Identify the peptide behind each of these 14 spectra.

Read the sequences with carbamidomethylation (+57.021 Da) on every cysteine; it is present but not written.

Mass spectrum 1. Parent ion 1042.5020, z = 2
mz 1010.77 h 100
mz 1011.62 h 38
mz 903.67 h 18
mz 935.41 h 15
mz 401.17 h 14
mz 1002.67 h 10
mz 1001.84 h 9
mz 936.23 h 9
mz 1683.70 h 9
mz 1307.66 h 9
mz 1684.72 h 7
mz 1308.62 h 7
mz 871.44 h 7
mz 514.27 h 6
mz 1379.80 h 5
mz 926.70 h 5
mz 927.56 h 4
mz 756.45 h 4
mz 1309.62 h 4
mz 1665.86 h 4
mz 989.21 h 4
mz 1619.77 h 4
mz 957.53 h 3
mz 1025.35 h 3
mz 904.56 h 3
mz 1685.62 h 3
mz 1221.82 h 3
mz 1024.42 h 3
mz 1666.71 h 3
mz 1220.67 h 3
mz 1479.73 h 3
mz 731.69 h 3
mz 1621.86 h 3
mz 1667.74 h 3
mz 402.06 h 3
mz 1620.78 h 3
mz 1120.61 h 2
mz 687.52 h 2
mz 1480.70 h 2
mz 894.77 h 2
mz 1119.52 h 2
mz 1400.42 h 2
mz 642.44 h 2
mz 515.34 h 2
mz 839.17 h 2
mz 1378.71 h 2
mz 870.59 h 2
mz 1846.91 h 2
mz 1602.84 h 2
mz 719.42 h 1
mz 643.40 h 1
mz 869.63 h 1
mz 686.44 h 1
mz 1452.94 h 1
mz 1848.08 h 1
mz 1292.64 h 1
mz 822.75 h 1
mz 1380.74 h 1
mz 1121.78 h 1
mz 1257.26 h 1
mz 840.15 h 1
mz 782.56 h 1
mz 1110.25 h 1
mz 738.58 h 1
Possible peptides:
#1 VDENM(+15.99)TASTYSLNKIPER (prob. 99%)
Ions assigned: {"401.17": "y3", "514.27": "y4", "642.44": "y5", "756.45": "y6", "1119.52": "y9", "1220.67": "y10", "1307.66": "y11", "1479.73": "y13", "935.41": "y16++", "1683.70": "b15", "1665.86": "b15-H2O", "402.06": "y3 isotope", "515.34": "y4 isotope", "1308.62": "y11 isotope", "1480.70": "y13 isotope", "1684.72": "b15 isotope"}

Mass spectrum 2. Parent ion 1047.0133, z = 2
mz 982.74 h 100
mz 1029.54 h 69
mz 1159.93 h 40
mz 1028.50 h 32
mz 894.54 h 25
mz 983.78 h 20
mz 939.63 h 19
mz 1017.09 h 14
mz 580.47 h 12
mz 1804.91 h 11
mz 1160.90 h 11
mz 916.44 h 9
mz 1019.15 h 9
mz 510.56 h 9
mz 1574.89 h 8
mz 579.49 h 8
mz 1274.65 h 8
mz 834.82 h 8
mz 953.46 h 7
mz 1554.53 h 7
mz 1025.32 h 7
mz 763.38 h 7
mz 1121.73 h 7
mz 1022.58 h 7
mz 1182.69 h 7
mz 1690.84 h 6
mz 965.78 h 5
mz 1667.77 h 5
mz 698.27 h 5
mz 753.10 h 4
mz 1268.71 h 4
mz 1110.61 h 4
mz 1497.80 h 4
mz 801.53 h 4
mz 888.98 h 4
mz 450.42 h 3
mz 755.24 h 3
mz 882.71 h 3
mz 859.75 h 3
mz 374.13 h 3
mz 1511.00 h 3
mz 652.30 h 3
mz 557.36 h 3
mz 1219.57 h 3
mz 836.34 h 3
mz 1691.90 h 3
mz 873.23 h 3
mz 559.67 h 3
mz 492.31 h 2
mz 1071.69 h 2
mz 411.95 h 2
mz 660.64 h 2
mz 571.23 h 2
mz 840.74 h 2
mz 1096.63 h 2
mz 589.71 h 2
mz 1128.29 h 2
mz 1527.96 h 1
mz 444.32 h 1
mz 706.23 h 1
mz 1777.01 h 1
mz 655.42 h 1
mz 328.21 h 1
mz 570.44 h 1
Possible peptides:
#1 QSPLTYEDHGAPFAGHLPR (prob. 99%)
Ions assigned: {"579.49": "y5", "894.54": "y8", "1022.58": "y10", "580.47": "y11++", "1274.65": "y12", "1667.77": "y15", "939.63": "y17++", "982.74": "y18++", "1071.69": "b9", "801.53": "b7-H2O", "916.44": "b8-H2O", "1110.61": "b10-H2O", "1182.69": "b11-NH3", "1497.80": "b14-NH3", "1690.84": "b16-H2O", "1804.91": "b17-NH3", "1268.71": "a12"}

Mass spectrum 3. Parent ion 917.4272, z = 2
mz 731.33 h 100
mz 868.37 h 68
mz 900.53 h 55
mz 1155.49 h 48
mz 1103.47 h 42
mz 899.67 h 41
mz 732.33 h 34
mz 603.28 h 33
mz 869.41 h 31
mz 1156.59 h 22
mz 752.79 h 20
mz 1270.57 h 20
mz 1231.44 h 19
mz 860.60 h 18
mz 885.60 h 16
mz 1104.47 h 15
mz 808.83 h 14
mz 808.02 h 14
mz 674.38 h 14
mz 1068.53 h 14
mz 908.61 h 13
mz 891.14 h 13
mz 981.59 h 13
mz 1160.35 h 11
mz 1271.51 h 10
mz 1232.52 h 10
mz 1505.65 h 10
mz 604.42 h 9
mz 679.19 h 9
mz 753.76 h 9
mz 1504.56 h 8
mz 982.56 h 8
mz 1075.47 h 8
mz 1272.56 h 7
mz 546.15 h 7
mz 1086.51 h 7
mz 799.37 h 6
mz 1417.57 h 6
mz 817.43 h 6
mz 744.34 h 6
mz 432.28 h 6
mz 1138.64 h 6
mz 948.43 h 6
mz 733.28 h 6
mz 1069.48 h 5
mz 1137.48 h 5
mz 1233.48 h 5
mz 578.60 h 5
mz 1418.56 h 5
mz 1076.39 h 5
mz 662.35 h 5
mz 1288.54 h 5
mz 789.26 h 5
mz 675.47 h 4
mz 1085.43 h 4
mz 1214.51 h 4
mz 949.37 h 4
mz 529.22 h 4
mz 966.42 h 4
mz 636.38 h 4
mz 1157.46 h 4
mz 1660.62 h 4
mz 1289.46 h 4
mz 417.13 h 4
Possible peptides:
#1 NSQSFDSSLHGAGNGISR (prob. 99%)
Ions assigned: {"432.28": "y4", "603.28": "y6", "674.38": "y7", "731.33": "y8", "868.37": "y9", "981.59": "y10", "1068.53": "y11", "1155.49": "y12", "1270.57": "y13", "1417.57": "y14", "1504.56": "y15", "752.79": "y15++", "860.60": "y17++", "417.13": "b4", "679.19": "b6", "966.42": "b9", "1103.47": "b10", "1160.35": "b11", "1231.44": "b12", "1288.54": "b13", "529.22": "y5-NH3", "1137.48": "y12-H2O", "1138.64": "y12-NH3", "808.02": "y16-H2O++", "546.15": "b5-H2O", "948.43": "b9-H2O", "1085.43": "b10-H2O", "1086.51": "b10-NH3", "1214.51": "b12-NH3", "1075.47": "a10", "908.61": "precursor-H2O++", "604.42": "y6 isotope", "675.47": "y7 isotope", "732.33": "y8 isotope", "869.41": "y9 isotope", "982.56": "y10 isotope", "1069.48": "y11 isotope", "1104.47": "b10 isotope", "1156.59": "y12 isotope", "1232.52": "b12 isotope", "1289.46": "b13 isotope", "1418.56": "y14 isotope", "1505.65": "y15 isotope"}

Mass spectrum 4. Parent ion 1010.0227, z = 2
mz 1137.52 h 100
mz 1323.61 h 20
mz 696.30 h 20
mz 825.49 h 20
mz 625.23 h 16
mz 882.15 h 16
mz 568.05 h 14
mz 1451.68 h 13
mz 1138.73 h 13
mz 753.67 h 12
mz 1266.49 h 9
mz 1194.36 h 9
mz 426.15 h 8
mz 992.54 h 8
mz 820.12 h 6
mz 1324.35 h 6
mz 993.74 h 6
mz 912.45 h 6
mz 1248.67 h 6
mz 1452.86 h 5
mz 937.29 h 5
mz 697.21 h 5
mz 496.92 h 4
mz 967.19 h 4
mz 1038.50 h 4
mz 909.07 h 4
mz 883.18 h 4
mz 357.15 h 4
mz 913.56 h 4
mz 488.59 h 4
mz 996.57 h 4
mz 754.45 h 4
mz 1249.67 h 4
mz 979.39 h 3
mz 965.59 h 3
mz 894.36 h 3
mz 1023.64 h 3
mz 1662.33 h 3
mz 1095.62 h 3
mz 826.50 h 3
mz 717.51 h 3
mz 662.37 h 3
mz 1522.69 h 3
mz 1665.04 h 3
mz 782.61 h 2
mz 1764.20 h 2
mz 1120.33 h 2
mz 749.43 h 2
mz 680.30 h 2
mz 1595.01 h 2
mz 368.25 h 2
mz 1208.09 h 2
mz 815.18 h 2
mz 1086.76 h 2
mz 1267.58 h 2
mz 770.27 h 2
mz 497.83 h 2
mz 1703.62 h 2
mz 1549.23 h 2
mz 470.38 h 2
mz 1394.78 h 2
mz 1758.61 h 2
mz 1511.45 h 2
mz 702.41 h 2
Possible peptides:
#1 EETHQKEIKALYTATEK (prob. 90%)
Ions assigned: {"825.49": "y7", "1137.52": "y10", "1266.49": "y11", "1522.69": "y13", "496.92": "b4", "625.23": "b5", "882.15": "b7", "1194.36": "b10", "1248.67": "y11-H2O", "826.50": "y7 isotope", "883.18": "b7 isotope", "1249.67": "y11-H2O isotope", "1267.58": "y11 isotope"}

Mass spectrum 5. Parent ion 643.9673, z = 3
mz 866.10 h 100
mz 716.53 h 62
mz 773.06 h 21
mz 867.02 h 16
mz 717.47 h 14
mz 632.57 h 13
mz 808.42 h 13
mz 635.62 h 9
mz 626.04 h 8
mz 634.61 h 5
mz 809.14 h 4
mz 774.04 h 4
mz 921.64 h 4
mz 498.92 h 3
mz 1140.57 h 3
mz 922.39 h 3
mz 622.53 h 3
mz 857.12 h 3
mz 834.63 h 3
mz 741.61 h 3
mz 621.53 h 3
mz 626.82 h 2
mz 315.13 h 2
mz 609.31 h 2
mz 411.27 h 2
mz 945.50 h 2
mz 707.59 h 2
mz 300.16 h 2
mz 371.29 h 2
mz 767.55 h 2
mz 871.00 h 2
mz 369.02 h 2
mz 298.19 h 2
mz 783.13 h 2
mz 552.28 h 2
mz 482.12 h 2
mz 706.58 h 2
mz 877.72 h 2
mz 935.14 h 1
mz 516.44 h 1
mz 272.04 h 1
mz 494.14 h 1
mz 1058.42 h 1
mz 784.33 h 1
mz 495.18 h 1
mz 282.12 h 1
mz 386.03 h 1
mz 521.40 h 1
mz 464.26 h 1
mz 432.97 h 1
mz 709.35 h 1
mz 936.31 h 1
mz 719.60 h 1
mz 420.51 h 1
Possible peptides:
#1 AQDALPFFM(+15.99)M(+15.99)HLGYEK (prob. 90%)
Ions assigned: {"609.31": "y5", "716.53": "y11++", "773.06": "y12++", "808.42": "y13++", "866.10": "y14++", "315.13": "b3", "857.12": "y14-H2O++"}

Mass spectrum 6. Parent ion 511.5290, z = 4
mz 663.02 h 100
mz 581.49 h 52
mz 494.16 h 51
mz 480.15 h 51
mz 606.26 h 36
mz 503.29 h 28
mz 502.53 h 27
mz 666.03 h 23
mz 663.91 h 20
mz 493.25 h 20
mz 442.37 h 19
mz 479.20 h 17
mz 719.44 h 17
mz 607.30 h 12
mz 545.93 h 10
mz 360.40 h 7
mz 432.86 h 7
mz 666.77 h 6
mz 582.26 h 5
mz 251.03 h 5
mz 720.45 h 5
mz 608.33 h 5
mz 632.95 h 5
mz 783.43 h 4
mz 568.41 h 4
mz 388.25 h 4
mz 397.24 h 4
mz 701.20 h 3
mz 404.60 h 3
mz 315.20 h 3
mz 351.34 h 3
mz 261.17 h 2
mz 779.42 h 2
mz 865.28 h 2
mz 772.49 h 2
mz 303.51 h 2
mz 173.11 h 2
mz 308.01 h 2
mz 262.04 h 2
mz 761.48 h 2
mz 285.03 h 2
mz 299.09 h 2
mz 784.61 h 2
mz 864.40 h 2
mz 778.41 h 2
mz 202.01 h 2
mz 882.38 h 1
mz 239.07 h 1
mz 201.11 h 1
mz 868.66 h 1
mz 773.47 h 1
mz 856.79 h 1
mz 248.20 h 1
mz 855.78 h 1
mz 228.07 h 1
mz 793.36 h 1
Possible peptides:
#1 KVKPQPPLSDAYLSGM(+15.99)PAK (prob. 99%)
Ions assigned: {"315.20": "y3", "606.26": "y6", "719.44": "y7", "360.40": "y7++", "545.93": "b10++", "663.02": "b12++", "480.15": "b13+++", "479.20": "b9-H2O++", "581.49": "b5 or b11++", "607.30": "y6 isotope", "720.45": "y7 isotope"}

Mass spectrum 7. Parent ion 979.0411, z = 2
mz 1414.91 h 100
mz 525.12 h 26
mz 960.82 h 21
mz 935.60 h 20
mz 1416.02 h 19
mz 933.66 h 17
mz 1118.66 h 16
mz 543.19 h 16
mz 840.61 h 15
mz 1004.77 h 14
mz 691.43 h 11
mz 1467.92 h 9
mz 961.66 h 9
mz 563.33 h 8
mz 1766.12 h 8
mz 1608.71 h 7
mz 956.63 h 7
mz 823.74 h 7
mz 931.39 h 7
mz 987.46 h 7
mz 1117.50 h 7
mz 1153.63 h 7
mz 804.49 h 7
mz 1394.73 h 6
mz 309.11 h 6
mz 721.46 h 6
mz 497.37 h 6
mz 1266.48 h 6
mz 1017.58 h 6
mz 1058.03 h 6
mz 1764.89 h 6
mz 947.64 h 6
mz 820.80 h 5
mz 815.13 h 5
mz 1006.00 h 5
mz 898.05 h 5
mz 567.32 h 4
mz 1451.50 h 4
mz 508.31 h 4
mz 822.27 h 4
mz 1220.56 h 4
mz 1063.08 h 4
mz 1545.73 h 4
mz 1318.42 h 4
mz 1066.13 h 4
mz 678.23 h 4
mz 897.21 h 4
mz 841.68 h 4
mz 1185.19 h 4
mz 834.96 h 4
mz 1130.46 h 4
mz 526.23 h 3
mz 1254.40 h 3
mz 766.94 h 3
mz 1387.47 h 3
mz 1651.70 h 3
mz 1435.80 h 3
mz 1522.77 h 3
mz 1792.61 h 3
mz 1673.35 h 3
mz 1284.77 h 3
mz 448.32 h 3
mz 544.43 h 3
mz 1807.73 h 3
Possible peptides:
#1 GAEATLPTVIAELQQFLR (prob. 99%)
Ions assigned: {"563.33": "y4", "691.43": "y5", "804.49": "y6", "933.66": "y7", "1004.77": "y8", "1414.91": "y12", "815.13": "y14++", "543.19": "b6", "840.61": "b9", "1153.63": "b12", "1394.73": "b14", "1522.77": "b15", "987.46": "y8-NH3", "525.12": "b6-H2O", "935.60": "b10-H2O", "1764.89": "b17-H2O", "526.23": "b6-H2O isotope", "841.68": "b9 isotope", "1416.02": "y12 isotope"}

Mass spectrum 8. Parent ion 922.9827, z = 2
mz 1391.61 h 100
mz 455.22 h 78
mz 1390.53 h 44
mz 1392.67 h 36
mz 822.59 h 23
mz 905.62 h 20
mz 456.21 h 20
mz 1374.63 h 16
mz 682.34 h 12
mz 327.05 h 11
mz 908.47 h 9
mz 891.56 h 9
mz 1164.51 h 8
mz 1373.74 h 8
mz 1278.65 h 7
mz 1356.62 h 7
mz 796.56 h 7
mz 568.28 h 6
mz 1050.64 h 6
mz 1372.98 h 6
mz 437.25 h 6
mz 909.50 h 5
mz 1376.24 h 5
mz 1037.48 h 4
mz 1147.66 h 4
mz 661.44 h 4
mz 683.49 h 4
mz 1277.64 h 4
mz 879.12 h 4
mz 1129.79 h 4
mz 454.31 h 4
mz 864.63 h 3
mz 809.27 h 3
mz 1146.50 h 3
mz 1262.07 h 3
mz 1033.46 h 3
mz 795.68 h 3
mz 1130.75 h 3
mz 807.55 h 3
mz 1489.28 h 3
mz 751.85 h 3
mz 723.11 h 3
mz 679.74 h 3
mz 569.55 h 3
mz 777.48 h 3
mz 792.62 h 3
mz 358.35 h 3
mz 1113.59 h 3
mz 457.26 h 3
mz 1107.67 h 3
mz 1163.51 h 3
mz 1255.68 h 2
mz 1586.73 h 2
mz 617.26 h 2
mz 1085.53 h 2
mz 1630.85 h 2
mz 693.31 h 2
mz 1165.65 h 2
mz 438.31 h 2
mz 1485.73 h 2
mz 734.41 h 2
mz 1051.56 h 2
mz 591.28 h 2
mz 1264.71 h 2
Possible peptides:
#1 FNVETM(+15.99)AQLLNIPPNK (prob. 99%)
Ions assigned: {"455.22": "y4", "568.28": "y5", "682.34": "y6", "908.47": "y8", "1107.67": "y10", "591.28": "b5", "809.27": "b7", "1163.51": "b10", "1277.64": "b11", "1390.53": "b12", "437.25": "y4-H2O", "777.48": "y7-H2O", "891.56": "y8-NH3", "1033.46": "b9-NH3", "1146.50": "b10-NH3", "1373.74": "b12-NH3", "438.31": "y4-H2O isotope", "456.21": "y4 isotope", "683.49": "y6 isotope", "909.50": "y8 isotope"}

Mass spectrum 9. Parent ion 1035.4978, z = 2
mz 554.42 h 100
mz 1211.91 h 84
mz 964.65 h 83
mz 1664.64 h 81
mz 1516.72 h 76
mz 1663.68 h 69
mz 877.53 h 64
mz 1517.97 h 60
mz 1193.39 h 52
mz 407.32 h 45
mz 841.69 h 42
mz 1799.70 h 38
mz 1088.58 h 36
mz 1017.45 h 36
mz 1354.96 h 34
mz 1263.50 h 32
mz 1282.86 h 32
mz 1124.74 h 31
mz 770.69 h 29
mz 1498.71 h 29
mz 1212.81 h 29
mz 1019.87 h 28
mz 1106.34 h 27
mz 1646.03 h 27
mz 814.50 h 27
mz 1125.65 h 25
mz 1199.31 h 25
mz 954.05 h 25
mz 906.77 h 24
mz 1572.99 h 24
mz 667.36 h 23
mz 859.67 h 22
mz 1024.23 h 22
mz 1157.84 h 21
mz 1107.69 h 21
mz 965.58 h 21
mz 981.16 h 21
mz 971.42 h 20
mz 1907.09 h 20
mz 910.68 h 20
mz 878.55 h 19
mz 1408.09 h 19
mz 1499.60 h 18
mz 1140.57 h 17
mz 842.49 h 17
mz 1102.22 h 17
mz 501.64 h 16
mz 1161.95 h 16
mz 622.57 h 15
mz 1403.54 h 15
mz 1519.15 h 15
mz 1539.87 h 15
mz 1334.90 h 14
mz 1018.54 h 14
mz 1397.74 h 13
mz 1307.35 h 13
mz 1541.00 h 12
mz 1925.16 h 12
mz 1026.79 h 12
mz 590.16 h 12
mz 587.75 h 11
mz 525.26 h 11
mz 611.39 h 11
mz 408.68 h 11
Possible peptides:
#1 STAALSGEAASCSPIIM(+15.99)PYK (prob. 90%)
Ions assigned: {"407.32": "y3", "554.42": "y4", "667.36": "y5", "877.53": "y7", "964.65": "y8", "1124.74": "y9", "1211.91": "y10", "1282.86": "y11", "1539.87": "y14", "1193.39": "b13", "1403.54": "b15", "1516.72": "b16", "1663.68": "b17", "1107.69": "y9-NH3", "1088.58": "b12-H2O", "1498.71": "b16-H2O", "770.69": "y14++ or b9-H2O", "859.67": "b10 or y7-H2O", "1026.79": "precursor-H2O++", "878.55": "y7 isotope", "965.58": "y8 isotope", "1125.65": "y9 isotope", "1212.81": "y10 isotope", "1499.60": "b16-H2O isotope", "1541.00": "y14 isotope", "1664.64": "b17 isotope"}

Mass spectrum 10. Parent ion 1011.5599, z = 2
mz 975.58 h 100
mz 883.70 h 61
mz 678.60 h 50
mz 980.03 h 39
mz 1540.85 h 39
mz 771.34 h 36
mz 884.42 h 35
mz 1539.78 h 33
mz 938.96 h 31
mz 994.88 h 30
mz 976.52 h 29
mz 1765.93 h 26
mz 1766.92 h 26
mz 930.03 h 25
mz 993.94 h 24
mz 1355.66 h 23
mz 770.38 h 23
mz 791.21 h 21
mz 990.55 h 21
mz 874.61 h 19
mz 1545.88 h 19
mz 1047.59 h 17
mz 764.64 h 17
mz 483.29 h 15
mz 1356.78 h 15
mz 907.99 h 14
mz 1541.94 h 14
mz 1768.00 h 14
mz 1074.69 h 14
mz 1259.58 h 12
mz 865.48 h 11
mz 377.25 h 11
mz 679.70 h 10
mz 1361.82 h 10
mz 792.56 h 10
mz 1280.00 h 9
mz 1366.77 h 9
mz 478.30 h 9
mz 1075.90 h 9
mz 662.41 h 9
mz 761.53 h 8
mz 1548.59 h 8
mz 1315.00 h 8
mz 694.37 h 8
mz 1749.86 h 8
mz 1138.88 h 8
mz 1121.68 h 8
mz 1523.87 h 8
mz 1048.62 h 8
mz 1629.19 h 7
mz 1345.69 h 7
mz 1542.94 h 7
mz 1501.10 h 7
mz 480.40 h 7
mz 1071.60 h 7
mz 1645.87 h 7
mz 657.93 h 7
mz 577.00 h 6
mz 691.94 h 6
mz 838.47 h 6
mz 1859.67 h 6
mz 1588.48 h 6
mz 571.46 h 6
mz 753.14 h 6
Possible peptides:
#1 KQPEPSPALVPSLTVTTEK (prob. 99%)
Ions assigned: {"377.25": "y3", "478.30": "y4", "791.21": "y7", "975.58": "y9", "1074.69": "y10", "1355.66": "y13", "1539.78": "y15", "770.38": "y15++", "1765.93": "y17", "883.70": "y17++", "483.29": "b4", "1047.59": "b10", "1645.87": "b16", "761.53": "y15-H2O++", "678.60": "y13++ or y6", "938.96": "b18++ or y18-H2O++", "976.52": "y9 isotope", "1048.62": "b10 isotope", "1356.78": "y13 isotope", "1540.85": "y15 isotope", "1766.92": "y17 isotope"}

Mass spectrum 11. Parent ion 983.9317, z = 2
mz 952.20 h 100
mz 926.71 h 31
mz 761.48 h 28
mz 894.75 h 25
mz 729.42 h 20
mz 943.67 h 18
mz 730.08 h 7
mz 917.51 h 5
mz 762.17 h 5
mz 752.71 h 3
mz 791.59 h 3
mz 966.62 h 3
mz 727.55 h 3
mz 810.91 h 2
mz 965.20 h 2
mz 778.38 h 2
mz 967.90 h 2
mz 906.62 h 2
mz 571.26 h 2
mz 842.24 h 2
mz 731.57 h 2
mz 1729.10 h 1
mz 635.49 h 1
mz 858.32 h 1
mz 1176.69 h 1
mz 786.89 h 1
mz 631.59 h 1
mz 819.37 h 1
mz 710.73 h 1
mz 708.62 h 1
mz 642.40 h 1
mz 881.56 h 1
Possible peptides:
#1 DSQDAGGFGPEDRLM(+15.99)AER (prob. 90%)
Ions assigned: {"635.49": "y5", "791.59": "y6", "906.62": "y7", "926.71": "y17++", "1176.69": "b12", "752.71": "y14-H2O++", "917.51": "y17-H2O++", "761.48": "b8-NH3 or y14++"}

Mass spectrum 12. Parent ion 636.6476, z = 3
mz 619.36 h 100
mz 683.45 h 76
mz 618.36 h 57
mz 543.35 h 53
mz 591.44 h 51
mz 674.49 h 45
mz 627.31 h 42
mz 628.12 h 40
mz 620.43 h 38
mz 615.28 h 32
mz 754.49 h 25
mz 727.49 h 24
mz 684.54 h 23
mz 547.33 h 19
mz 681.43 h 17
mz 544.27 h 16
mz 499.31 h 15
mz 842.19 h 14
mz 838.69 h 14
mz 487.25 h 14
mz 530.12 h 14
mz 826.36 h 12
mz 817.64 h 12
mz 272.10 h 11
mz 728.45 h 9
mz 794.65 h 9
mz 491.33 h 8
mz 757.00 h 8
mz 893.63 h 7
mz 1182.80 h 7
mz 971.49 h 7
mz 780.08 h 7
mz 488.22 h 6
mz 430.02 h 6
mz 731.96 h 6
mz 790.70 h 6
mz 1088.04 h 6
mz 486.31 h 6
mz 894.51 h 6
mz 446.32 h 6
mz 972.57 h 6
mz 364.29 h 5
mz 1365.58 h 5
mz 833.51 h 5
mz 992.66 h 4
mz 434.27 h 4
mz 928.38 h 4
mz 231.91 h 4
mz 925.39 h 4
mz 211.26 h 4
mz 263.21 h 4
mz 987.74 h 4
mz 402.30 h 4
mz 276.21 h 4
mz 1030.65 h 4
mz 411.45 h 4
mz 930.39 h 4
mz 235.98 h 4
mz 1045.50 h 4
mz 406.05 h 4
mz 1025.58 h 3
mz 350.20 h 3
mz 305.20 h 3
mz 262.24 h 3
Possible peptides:
#1 SPEHQPSAM(+15.99)SLLAPPSSR (prob. 90%)
Ions assigned: {"262.24": "y2", "446.32": "y4", "543.35": "y5", "272.10": "y5++", "727.49": "y7", "364.29": "y7++", "491.33": "b9++", "591.44": "b11++", "1365.58": "b13", "683.45": "b13++", "731.96": "b14++", "674.49": "b13-H2O++", "544.27": "y5 isotope", "728.45": "y7 isotope"}

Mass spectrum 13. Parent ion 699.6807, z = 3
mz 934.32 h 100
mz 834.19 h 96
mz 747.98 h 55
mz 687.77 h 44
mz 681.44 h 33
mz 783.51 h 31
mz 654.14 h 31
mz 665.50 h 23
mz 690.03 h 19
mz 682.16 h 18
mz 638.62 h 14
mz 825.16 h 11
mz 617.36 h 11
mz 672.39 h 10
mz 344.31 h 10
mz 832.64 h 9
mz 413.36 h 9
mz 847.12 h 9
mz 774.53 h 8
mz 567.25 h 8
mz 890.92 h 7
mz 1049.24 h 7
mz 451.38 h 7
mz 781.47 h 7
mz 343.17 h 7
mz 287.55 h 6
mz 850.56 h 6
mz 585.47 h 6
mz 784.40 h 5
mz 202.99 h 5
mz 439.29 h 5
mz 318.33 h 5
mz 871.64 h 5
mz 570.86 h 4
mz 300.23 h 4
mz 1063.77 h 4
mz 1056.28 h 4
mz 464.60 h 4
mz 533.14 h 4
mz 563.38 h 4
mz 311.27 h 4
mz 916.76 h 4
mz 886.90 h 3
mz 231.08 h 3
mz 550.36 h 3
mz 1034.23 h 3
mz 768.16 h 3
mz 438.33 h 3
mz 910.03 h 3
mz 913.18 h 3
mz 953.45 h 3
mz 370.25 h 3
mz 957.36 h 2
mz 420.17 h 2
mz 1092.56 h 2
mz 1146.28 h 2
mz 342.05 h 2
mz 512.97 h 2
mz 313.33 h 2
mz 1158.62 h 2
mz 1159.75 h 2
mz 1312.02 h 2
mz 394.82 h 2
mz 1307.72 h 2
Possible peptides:
#1 TESITATSPASM(+15.99)VGGKPGSFR (prob. 90%)
Ions assigned: {"563.38": "y5", "654.14": "y13++", "747.98": "y15++", "783.51": "y16++", "834.19": "y17++", "934.32": "y19++", "231.08": "b2", "318.33": "b3", "768.16": "b16++", "825.16": "y17-H2O++", "413.36": "b4-H2O", "617.36": "y19-H2O+++ or y19-NH3+++"}

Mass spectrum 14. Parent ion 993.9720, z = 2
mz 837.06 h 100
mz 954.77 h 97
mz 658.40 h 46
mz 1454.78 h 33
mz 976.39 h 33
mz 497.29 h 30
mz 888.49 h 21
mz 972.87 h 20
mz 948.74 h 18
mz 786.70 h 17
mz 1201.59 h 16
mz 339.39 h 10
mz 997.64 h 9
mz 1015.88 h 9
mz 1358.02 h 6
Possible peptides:
#1 KADGPPGPHDGGDRPSAEAR (prob. 90%)
Ions assigned: {"786.70": "y7", "1015.88": "y10", "837.06": "y17++", "972.87": "b10", "1201.59": "b13", "1358.02": "b14", "1454.78": "b15", "997.64": "y10-H2O", "954.77": "b10-H2O"}

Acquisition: Sample origin: Homo sapiens. The study asks how the paralogous pseudokinases NRBP1 and NRBP2 regulate LINE1 retrotransposition. Endogenous NRBP1/2 was immunoprecipitated from MCF-7 cells with an antibody recognising both proteins and compared with a normal rabbit IgG control, in three replicates, to define the interactome. Proteins were proteolysed with trypsin. The fragment scans are low resolution (about ±0.5 m/z).